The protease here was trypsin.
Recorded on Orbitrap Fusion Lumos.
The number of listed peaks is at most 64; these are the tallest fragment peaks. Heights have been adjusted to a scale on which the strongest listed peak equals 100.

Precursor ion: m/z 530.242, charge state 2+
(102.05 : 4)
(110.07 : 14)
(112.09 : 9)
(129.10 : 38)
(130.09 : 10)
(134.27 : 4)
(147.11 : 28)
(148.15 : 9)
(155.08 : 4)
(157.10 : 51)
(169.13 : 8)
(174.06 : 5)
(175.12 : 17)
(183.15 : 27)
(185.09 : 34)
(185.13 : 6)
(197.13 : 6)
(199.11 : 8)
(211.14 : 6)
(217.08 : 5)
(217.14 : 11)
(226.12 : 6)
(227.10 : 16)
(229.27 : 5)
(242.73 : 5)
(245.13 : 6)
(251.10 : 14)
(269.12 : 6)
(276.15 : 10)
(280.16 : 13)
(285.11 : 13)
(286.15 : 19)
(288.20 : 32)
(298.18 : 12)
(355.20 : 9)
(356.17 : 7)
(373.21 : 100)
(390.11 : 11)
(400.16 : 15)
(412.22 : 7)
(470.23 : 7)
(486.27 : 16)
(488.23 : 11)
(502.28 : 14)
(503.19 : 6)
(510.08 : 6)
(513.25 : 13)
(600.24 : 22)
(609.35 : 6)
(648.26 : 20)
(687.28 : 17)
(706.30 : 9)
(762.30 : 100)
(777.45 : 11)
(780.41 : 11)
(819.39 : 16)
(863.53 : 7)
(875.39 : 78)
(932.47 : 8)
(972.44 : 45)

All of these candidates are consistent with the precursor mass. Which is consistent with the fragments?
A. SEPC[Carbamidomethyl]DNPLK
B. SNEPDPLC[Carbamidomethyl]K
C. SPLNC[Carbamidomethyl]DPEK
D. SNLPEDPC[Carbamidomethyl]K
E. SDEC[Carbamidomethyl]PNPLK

Candidate C.

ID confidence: firm, 99%
Fragment annotation:
y1 +K: 147.11
y2 +E: 276.15
y3 +P: 373.21
y4 +D: 488.23
y5 +C[Carbamidomethyl]: 648.26
y6 +N: 762.30
y7 +L: 875.39
y8 +P: 972.44
b2 +SP: 185.09
b3 +L: 298.18
b4 +N: 412.22
b6 +C[Carbamidomethyl]D: 687.28
y1-H2O: 129.10
y1-NH3: 130.09
y3-H2O: 355.20
y4-H2O: 470.23
b3-H2O: 280.16
a2: 157.10
internal PL-CO: 183.15
internal PE-CO: 199.11
internal PL: 211.14
internal PE: 227.10
internal NC[Carbamidomethyl]D: 390.11
internal LNC[Carbamidomethyl]D: 503.19
internal PLNC[Carbamidomethyl]D: 600.24
immonium E: 102.05